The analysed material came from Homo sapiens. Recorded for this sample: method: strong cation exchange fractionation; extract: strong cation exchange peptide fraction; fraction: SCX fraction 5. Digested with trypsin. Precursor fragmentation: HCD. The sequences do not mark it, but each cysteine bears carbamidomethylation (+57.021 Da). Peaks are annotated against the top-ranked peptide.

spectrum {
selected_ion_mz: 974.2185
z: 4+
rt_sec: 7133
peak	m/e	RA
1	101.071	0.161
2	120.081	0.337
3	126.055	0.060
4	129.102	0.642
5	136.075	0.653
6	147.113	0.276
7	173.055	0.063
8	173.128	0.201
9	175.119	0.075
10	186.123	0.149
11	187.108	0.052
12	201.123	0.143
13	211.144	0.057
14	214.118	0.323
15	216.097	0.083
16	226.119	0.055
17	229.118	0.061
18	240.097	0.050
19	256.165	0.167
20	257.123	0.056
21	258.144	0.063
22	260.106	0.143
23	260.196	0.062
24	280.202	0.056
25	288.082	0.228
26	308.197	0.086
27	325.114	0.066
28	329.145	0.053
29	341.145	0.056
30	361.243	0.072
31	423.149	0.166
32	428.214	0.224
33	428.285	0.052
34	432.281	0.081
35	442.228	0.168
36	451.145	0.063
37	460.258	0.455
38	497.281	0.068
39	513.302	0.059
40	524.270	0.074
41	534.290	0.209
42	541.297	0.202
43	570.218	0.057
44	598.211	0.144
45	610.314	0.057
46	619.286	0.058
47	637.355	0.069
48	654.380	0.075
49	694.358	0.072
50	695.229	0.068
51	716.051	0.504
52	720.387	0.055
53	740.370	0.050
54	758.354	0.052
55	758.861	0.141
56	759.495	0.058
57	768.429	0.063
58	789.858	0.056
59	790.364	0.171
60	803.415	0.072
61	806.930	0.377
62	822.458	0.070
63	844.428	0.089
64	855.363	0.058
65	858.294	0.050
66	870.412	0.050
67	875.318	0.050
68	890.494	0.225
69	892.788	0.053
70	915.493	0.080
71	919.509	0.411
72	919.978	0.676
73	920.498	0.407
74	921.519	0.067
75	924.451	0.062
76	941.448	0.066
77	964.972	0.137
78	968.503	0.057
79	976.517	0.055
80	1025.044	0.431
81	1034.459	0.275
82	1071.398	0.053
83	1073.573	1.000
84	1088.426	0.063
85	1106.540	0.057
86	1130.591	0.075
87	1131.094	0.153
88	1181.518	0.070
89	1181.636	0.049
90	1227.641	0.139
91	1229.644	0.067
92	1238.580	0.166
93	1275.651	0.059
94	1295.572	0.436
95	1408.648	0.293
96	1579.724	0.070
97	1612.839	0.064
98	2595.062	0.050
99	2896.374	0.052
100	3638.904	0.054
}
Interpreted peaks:
175.119  y1
822.458  y8
919.509  y9
460.258  y9++
1612.839  y15
806.930  y15++
919.978  y17++
976.517  y18++
1025.044  y19++
1073.573  y20++
716.051  y20+++
1130.591  y21++
173.055  b2
288.082  b3
451.145  b4
598.211  b5
875.318  b7
1088.426  b9
695.229  b6-NH3
858.294  b7-NH3
1071.398  b9-NH3
423.149  a4
570.218  a5
186.123  NV-CO internal
211.144  PL internal
214.118  NV internal
216.097  TN internal
256.165  IAA internal
257.123  QQ internal
308.197  PPL internal
534.290  PPLPE internal
694.358  PGYFTK internal
101.071  Imm-Q
120.081  Imm-F
136.075  Imm-Y
1131.094  y21++ isotope
Best candidate: GDDYFNYNVQQTSTNPPLPEPGYFTKPPIAAHASR at M+1
P(correct): 75%
Not ruled out: GDDYFNYNVQQTSTN[Deamidated]PPLPEPGYFTKPPIAAHASR [10%]
Source protein: E3 SUMO-protein ligase RanBP2 (RANBP2, P49792)
Position in protein: 958-992
Taxon: Homo sapiens